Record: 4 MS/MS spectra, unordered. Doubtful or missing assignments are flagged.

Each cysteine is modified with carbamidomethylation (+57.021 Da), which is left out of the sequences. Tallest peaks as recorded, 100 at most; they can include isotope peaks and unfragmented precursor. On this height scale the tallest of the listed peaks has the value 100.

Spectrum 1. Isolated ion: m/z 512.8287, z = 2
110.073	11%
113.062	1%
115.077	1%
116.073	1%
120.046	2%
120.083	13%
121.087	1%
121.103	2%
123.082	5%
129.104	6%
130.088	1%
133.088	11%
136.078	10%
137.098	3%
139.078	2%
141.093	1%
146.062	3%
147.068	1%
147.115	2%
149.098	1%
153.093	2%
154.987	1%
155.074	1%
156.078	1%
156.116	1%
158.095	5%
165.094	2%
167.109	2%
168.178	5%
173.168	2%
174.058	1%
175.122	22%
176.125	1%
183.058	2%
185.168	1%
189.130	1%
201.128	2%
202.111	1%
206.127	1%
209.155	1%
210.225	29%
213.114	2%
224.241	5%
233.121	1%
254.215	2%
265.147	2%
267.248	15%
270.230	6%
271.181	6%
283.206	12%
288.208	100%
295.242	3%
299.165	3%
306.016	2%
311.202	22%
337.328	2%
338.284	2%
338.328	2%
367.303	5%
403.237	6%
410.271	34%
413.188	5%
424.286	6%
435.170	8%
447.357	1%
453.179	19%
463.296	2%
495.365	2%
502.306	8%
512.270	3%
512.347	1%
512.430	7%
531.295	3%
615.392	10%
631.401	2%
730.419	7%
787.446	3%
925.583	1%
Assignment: unknown

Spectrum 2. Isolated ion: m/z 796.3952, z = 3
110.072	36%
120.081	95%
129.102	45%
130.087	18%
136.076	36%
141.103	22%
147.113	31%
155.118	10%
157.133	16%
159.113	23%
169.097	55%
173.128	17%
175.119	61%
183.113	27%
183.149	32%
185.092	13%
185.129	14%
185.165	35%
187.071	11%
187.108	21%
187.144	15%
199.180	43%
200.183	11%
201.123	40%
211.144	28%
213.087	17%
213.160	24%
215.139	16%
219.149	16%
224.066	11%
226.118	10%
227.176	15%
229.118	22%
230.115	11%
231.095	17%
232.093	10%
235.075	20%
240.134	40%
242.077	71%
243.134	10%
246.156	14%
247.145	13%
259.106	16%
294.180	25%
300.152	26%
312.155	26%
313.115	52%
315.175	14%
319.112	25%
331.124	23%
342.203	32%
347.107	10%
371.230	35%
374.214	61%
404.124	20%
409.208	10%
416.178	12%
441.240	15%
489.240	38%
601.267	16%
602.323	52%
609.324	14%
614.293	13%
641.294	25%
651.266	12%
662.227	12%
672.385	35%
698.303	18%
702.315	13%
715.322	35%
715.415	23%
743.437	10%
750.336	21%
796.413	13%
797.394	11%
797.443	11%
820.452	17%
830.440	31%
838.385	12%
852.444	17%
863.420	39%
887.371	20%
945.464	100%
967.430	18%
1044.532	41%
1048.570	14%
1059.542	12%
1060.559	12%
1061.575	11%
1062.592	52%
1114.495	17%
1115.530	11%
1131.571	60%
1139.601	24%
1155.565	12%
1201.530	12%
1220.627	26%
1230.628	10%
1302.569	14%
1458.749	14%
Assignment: ILDM[Oxidation]YFLFSKNSFENIDFK
Posterior probability: 90%
Ion assignments:
120.081: immonium F
129.102: y1-H2O
199.180: a2
489.240: b4
136.076: immonium Y
342.203: b3
147.113: y1
294.180: y2
130.087: y1-NH3
227.176: b2
200.183: a2 iso1
409.208: y3

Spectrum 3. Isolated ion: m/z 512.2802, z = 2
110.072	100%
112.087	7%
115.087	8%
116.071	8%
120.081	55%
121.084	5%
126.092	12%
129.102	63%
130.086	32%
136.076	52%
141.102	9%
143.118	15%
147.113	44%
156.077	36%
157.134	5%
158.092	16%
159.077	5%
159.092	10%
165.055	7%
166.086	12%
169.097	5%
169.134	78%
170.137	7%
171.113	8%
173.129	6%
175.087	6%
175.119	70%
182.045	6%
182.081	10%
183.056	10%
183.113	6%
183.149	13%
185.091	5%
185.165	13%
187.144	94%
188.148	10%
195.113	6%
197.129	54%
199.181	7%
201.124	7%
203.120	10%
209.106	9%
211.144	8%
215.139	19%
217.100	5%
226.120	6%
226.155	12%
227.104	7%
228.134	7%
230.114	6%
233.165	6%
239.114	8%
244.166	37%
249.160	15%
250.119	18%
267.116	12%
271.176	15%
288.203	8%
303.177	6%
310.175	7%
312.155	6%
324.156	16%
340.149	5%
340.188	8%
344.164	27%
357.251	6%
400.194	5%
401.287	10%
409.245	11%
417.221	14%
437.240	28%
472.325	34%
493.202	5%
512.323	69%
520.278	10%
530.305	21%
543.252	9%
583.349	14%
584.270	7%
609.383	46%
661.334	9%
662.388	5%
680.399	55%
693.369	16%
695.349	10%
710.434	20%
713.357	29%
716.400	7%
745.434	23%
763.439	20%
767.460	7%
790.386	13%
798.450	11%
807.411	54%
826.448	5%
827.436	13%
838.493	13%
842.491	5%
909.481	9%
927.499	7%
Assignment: no peptide assigned

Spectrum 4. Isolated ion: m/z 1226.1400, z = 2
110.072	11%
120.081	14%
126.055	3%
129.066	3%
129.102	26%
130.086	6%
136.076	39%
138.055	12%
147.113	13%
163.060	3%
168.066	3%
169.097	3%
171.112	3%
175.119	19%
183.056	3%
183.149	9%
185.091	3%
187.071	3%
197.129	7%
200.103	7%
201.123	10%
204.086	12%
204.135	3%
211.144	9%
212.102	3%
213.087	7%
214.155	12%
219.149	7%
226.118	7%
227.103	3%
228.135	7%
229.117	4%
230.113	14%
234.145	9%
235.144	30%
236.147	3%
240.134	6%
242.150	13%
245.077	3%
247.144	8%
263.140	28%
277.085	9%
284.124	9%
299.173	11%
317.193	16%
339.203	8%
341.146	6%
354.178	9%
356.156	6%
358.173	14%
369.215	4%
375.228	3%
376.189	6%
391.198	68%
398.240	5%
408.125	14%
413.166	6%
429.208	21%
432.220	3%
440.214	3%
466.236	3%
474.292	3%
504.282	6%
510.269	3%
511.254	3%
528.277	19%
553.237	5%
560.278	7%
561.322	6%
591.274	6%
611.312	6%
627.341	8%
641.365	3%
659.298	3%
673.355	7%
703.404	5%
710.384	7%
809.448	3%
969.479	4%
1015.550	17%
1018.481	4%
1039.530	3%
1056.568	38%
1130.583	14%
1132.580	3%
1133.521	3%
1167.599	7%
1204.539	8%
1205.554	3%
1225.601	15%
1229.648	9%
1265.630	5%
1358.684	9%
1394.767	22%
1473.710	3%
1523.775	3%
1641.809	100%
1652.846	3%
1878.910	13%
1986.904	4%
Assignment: no peptide assigned

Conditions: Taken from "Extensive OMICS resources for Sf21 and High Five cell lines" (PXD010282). Species in the dataset: Spodoptera frugiperda and Trichoplusia ni. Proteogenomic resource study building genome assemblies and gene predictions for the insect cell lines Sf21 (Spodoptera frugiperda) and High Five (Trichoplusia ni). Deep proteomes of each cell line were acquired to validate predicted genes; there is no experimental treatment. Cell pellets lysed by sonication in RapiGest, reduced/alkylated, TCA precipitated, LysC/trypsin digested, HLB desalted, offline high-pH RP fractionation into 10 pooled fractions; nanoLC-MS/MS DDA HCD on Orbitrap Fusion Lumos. Proteins were proteolysed with trypsin. Fragment peaks have been charge-reduced to 1+ wherever their charge could be determined.